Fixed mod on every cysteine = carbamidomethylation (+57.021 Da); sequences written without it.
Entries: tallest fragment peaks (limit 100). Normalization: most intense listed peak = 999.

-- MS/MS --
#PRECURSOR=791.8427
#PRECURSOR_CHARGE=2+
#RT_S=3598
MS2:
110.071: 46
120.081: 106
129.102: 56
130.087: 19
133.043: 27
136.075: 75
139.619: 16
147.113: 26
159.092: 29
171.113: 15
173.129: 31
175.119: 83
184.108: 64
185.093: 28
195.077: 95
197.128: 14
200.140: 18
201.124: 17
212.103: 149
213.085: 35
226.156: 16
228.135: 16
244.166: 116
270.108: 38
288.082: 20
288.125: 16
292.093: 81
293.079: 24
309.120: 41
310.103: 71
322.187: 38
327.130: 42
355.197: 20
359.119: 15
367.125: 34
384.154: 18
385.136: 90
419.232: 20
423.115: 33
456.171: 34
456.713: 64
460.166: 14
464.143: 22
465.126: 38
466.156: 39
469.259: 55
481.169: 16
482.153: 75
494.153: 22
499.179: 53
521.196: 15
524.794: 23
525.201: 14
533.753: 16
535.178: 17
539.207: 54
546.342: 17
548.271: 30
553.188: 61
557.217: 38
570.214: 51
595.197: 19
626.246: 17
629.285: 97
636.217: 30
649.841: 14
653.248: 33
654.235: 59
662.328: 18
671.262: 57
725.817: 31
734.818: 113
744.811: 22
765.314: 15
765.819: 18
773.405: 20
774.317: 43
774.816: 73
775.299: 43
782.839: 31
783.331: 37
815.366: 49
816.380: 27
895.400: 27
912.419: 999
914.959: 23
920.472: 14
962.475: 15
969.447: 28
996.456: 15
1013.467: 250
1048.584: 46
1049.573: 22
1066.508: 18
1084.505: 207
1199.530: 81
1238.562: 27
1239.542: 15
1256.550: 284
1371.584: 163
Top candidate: NPDGDATPWCFFR
Estimated probability: 99%
Mods: only the fixed ones
Chemical formula: C71H95N19O21S
Error: +2.4 ppm
Explained intensity: 72%
Cleavages seen: 12 of 12
Observed mass: 1581.671 Da
Annotation: 912.419 = y6, 1256.550 = y10, 1013.467 = y7, 1084.505 = y8, 1371.584 = y11, 212.103 = b2, 734.818 = y12++, 120.081 = imm(F), 629.285 = y4, 195.077 = b2-NH3, 385.136 = internal-PDGD, 175.119 = y1, 1199.530 = y9, 482.153 = b5-NH3, 310.103 = b3-NH3, 456.713 = y6++, 184.108 = a2, 553.188 = b6-NH3, 654.235 = b7-NH3, 671.262 = b7, 469.259 = y3, 499.179 = b5, 570.214 = b6, 815.366 = y5, 327.130 = b3, 309.120 = b3-H2O, 557.217 = internal-PDGDAT, 270.108 = internal-PDG, 322.187 = y2, 783.331 = parent-NH3++, 213.085 = internal-PD, 456.171 = internal-PDGDA, 367.125 = b4-NH3, 653.248 = b7-H2O, 725.817 = y12-H2O++, 782.839 = parent-H2O++, 159.092 = imm(W), 185.093 = internal-PD-CO, 895.400 = y6-NH3, 133.043 = imm(C(cam)), 288.082 = internal-DGD, 384.154 = b4, 533.753 = y8-H2O++, 481.169 = b5-H2O, 359.119 = internal-DGDA

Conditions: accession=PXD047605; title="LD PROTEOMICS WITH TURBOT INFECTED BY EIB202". Species of origin: Scophthalmus maximus. Recorded for this sample: material: liver lipid droplets; time: 48 hours post-injection; treatment: PBS injection (control). Proteolytic enzyme: trypsin. These are HCD spectra acquired on Q Exactive HF.